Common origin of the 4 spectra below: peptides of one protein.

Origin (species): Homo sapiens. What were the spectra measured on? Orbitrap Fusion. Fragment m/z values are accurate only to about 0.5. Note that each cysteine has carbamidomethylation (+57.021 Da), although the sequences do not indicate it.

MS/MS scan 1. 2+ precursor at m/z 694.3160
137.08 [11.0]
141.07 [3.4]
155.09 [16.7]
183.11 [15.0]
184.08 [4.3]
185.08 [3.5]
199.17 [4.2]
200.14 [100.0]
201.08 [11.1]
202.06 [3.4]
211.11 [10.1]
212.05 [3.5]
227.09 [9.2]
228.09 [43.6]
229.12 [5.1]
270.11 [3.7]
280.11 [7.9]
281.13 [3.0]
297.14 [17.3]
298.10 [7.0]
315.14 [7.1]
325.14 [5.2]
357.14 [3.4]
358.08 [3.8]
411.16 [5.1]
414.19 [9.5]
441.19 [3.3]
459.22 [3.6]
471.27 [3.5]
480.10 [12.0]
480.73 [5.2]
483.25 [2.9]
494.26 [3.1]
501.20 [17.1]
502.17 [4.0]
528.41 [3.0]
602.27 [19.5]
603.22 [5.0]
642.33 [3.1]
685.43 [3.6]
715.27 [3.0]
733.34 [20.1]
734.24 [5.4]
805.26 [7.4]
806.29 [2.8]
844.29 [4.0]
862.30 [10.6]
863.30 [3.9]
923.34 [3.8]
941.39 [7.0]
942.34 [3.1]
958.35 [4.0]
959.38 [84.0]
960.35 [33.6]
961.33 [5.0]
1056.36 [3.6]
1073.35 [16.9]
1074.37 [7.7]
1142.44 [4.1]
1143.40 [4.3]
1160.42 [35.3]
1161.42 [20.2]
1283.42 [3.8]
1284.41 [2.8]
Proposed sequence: NLSNPEMTSGSDK[Label:13C(6)15N(2)] - 0.99
Ions assigned: 155.09 = y1 +K[Label:13C(6)15N(2)]; 270.11 = y2 +D; 357.14 = y3 +S; 414.19 = y4 +G; 501.20 = y5 +S; 602.27 = y6 +T; 733.34 = y7 +M; 862.30 = y8 +E; 959.38 = y9 +P; 480.10 = y9^2; 1073.35 = y10 +N; 1160.42 = y11 +S; 228.09 = b2 +NL; 315.14 = b3 +S; 137.08 = y1-H2O; 483.25 = y5-H2O; 715.27 = y7-H2O; 844.29 = y8-H2O; 941.39 = y9-H2O; 1056.36 = y10-NH3; 1142.44 = y11-H2O; 1143.40 = y11-NH3; 211.11 = b2-NH3; 297.14 = b3-H2O; 411.16 = b4-H2O; 200.14 = a2; 685.43 = precursor-H2O^2; 502.17 = y5 M+1; 603.22 = y6 M+1; 734.24 = y7 M+1; 863.30 = y8 M+1; 960.35 = y9 M+1; 1074.37 = y10 M+1; 1161.42 = y11 M+1

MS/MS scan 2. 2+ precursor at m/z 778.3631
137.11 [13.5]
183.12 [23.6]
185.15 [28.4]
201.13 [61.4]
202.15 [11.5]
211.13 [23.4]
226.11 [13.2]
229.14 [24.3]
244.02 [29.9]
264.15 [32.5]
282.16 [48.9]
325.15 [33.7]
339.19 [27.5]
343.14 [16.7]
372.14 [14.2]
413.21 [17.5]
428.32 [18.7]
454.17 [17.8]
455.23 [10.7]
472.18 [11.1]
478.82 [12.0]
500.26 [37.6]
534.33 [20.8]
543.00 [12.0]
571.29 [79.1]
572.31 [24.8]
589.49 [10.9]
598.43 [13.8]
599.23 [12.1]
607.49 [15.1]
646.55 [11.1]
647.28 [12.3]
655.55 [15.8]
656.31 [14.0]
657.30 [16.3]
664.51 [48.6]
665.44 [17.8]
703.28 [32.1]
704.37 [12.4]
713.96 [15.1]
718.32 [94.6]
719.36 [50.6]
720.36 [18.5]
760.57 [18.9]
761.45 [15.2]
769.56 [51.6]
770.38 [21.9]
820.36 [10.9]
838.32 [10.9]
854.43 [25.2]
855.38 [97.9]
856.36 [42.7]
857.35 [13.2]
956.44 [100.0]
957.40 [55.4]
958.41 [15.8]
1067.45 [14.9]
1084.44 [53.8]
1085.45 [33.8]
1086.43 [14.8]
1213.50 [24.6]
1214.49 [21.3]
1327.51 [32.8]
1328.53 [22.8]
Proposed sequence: EVNEQTHFASMPR[Label:13C(6)15N(4)] - 0.99
Ions assigned: 185.15 = y1 +R[Label:13C(6)15N(4)]; 282.16 = y2 +P; 413.21 = y3 +M; 500.26 = y4 +S; 571.29 = y5 +A; 718.32 = y6 +F; 855.38 = y7 +H; 428.32 = y7^2; 956.44 = y8 +T; 478.82 = y8^2; 1084.44 = y9 +Q; 543.00 = y9^2; 1213.50 = y10 +E; 607.49 = y10^2; 1327.51 = y11 +N; 664.51 = y11^2; 713.96 = y12^2 +V; 229.14 = b2 +EV; 343.14 = b3 +N; 472.18 = b4 +E; 838.32 = b7 +QTH; 264.15 = y2-H2O; 1067.45 = y9-NH3; 598.43 = y10-H2O^2; 211.13 = b2-H2O; 325.15 = b3-H2O; 454.17 = b4-H2O; 820.36 = b7-H2O; 201.13 = a2; 769.56 = precursor-H2O^2; 572.31 = y5 M+1; 719.36 = y6 M+1; 856.36 = y7 M+1; 957.40 = y8 M+1; 1085.45 = y9 M+1; 1214.49 = y10 M+1; 1328.53 = y11 M+1

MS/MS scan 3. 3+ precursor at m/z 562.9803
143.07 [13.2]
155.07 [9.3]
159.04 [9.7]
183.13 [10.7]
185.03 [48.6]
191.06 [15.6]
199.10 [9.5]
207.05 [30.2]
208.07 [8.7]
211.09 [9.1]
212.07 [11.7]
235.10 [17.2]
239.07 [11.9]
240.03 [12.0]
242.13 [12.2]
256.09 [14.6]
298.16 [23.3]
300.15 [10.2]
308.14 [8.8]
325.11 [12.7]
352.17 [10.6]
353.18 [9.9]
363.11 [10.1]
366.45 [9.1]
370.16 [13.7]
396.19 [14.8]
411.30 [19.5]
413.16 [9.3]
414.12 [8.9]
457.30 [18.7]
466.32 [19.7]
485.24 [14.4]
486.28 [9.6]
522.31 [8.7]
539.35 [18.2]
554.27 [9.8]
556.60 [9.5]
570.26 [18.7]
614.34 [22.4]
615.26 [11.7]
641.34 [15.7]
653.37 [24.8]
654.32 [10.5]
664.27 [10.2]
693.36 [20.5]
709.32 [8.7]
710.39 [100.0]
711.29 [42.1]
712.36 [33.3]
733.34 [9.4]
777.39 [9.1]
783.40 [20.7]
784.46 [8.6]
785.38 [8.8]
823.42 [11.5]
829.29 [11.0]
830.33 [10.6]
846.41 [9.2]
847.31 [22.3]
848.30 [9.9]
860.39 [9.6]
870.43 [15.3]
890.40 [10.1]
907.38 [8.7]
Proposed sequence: QQIK[Label:13C(6)15N(2)]EDNIGNQLLR[Label:13C(6)15N(4)] - 0.99
Ions assigned: 185.03 = y1 +R[Label:13C(6)15N(4)]; 298.16 = y2 +L; 411.30 = y3 +L; 539.35 = y4 +Q; 653.37 = y5 +N; 710.39 = y6 +G; 823.42 = y7 +I; 370.16 = b3 +QQI; 522.31 = y4-NH3; 693.36 = y6-NH3; 239.07 = b2-H2O; 240.03 = b2-NH3; 352.17 = b3-H2O; 733.34 = b6-NH3; 846.41 = b7-H2O; 654.32 = y5 M+1; 711.29 = y6 M+1

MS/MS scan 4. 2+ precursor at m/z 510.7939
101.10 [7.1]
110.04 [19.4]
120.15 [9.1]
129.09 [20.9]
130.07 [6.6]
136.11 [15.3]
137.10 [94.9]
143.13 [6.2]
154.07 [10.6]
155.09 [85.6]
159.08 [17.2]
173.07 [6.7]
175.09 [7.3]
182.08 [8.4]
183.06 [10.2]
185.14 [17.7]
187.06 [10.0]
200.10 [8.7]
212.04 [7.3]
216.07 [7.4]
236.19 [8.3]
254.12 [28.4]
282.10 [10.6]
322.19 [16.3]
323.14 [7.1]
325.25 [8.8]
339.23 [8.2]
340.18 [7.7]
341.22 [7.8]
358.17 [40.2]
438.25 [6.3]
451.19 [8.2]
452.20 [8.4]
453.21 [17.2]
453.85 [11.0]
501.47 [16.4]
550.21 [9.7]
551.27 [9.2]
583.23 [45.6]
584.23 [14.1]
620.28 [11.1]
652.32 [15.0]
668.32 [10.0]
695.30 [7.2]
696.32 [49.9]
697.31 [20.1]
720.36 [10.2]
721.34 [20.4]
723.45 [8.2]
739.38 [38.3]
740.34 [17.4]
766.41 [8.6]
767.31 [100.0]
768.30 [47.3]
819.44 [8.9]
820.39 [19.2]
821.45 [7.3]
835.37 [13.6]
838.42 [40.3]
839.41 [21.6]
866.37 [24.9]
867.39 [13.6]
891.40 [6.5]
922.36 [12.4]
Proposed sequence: DR[Label:13C(6)15N(4)]ATELAVK[Label:13C(6)15N(2)] - 0.99
Ions assigned: 155.09 = y1 +K[Label:13C(6)15N(2)]; 325.25 = y3 +AV; 438.25 = y4 +L; 668.32 = y6 +TE; 739.38 = y7 +A; 453.21 = y8^2 +R[Label:13C(6)15N(4)]; 282.10 = b2 +DR[Label:13C(6)15N(4)]; 583.23 = b5 +ATE; 696.32 = b6 +L; 767.31 = b7 +A; 866.37 = b8 +V; 137.10 = y1-H2O; 236.19 = y2-H2O; 721.34 = y7-H2O; 254.12 = y2 or a2; 584.23 = b5 M+1; 697.31 = b6 M+1; 740.34 = y7 M+1; 768.30 = b7 M+1; 867.39 = b8 M+1

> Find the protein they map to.
NF-kappa-B-repressing factor (NKRF, O15226).

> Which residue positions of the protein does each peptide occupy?
EVNEQTHFASMPR (82-94), NLSNPEMTSGSDK (184-196), DRATELAVK (264-272), QQIKEDNIGNQLLR (547-560).

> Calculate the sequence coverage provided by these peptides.
7% (49 of 690 residues).